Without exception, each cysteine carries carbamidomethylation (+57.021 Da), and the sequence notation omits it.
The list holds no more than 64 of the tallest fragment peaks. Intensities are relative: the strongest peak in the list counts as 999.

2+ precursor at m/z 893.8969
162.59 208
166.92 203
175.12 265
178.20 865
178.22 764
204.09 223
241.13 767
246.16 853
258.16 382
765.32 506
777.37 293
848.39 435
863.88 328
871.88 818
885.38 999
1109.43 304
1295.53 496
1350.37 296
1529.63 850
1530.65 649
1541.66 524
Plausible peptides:
1. TRPHWCCTQQGEAR - 90%
Formula: C72H111N27O23S2
Mass error: +0.3 ppm
Share of listed intensity explained: 54%
Bond coverage: 5 of 13
Species: Macaca mulatta
Peaks accounted for: 175.12 (y_1) | 241.13 (b_2-17) | 246.16 (y_2) | 258.16 (b_2) | 765.32 (y_12^2) | 885.38 (prec-17^2) | 1109.43 (y_9) | 1295.53 (y_10) | 1529.63 (y_12) | 1541.66 (b_12)

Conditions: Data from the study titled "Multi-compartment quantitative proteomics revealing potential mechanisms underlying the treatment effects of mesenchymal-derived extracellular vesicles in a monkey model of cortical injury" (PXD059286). The sample is from Macaca mulatta. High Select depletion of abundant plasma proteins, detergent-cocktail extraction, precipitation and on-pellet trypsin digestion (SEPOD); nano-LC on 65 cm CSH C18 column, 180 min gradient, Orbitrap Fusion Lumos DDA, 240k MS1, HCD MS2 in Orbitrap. Experimental condition: material: depleted plasma; health: cortical injury of primary motor cortex; time: 14 days after injury (before second infusion). Protease used: trypsin. Instrument: Orbitrap Fusion Lumos; fragmentation: HCD.